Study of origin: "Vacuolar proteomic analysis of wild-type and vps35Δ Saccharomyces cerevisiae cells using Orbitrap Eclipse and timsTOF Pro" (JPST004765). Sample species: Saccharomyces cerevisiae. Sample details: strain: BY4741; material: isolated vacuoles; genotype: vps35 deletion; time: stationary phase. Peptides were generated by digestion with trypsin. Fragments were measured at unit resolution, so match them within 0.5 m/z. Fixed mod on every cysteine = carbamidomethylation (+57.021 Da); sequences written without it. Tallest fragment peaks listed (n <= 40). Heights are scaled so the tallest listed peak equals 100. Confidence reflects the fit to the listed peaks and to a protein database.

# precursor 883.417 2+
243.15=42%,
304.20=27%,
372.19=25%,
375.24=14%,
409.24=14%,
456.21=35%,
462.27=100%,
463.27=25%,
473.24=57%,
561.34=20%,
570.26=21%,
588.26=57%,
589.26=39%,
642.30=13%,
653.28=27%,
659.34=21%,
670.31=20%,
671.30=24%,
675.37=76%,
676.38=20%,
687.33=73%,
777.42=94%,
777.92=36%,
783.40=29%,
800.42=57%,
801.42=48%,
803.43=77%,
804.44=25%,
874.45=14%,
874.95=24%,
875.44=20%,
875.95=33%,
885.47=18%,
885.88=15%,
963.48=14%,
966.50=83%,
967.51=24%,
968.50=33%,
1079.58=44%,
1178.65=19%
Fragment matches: y2 +ER 304.20, y3 +A 375.24, y4 +S 462.27, y5 +V 561.34, y6 +N 675.37, y7 +Q 803.43, y8 +Y 966.50, y9 +I 1079.58, y10 +V 1178.65, b2 +NQ 243.15, b3 +E 372.19, b4 +T 473.24, b5 +D 588.26, b6 +V 687.33, b7 +I 800.42, b8 +Y 963.48, b4-NH3 456.21, b5-H2O 570.26, b6-NH3 670.31, b7-NH3 783.40, a6 659.34, prec-H2O^2+ 874.45, y4 iso1 463.27, y6 iso1 676.38, y7 iso1 804.44, y8 iso1 967.51
Proposed peptides:
* NQETDVIYQNVSAER, confident
Mods: none; Elemental formula: C73H116N22O29; Order taken from the database: N1-Q2, E14-R15